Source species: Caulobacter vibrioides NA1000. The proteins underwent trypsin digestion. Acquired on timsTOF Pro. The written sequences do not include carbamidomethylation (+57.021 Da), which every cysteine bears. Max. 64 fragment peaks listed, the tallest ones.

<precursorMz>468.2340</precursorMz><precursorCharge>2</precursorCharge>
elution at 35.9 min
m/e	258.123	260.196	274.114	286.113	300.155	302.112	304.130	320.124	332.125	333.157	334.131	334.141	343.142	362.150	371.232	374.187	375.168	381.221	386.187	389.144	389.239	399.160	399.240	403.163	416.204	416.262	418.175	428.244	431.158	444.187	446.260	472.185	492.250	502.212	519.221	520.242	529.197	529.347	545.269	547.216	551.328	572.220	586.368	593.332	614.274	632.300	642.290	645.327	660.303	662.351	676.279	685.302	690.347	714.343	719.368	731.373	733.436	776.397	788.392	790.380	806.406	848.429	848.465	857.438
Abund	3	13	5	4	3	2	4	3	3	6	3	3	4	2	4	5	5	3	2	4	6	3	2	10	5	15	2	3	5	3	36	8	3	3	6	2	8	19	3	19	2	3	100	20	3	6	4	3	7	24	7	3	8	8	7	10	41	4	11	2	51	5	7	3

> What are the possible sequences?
{"SWS(-h2o)FGEIK": "90%"}

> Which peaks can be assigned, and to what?
260.196: y2; 274.114: b2; 300.155: GEI internal; 334.141: FGE internal; 343.142: b3; 371.232: y3-H2O; 389.239: y3; 403.163: S(-h2o)FGE internal; 416.204: y7-NH3++; 428.244: y4-H2O; 446.260: y4; 593.332: y5; 645.327: y6-NH3; 662.351: y6; 676.279: b6; 848.429: y7

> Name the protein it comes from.
DNA-directed RNA polymerase subunit beta' (rpoC, Q9AAU1), residues 33 to 40.

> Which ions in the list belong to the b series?
b2, b3 and b6.